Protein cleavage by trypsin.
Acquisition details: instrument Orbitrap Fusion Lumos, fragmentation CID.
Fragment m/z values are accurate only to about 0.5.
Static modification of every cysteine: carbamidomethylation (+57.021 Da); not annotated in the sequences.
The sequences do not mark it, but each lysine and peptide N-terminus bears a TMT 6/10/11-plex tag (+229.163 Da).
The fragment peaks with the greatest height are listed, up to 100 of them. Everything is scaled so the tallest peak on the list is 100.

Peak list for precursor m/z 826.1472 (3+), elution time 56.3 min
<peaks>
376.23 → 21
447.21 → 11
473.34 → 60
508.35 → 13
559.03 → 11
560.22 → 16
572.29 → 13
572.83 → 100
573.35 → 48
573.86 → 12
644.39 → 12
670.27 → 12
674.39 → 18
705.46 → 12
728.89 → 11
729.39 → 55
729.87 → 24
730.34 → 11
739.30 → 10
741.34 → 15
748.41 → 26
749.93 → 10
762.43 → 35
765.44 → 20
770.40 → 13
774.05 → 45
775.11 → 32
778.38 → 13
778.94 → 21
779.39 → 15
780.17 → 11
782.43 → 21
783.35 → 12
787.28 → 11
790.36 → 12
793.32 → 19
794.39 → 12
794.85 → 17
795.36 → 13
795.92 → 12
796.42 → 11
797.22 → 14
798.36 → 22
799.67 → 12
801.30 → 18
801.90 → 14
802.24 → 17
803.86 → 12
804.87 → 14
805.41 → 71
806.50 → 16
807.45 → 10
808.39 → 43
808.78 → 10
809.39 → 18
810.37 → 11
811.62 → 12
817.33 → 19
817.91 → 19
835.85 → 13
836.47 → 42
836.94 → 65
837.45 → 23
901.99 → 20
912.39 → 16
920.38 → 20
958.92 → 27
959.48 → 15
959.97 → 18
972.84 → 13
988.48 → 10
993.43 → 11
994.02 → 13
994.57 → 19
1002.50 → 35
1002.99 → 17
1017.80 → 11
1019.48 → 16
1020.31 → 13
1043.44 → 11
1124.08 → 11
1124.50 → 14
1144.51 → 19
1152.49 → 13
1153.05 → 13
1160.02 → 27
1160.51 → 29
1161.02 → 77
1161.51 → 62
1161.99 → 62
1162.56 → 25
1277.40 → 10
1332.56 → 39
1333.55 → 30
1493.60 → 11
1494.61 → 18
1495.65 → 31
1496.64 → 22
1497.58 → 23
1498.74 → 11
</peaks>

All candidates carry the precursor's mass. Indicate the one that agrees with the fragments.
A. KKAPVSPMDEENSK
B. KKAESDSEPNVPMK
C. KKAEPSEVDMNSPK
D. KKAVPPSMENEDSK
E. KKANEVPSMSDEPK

Answer C: KKAEPSEVDMNSPK.

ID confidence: 0.99
Matched peaks: y1 = 376.23, y2 = 473.34, y3 = 560.22, y4 = 674.39, y5 = 805.41, y6 = 920.38, y7 = 1019.48, y10 = 1332.56, b3++ = 508.35, b4++ = 572.83, b7++ = 729.39, b8++ = 778.94, b9++ = 836.94, b10++ = 901.99, b11++ = 958.92, b12++ = 1002.50, y5 isotope = 806.50, y7 isotope = 1020.31, y10 isotope = 1333.55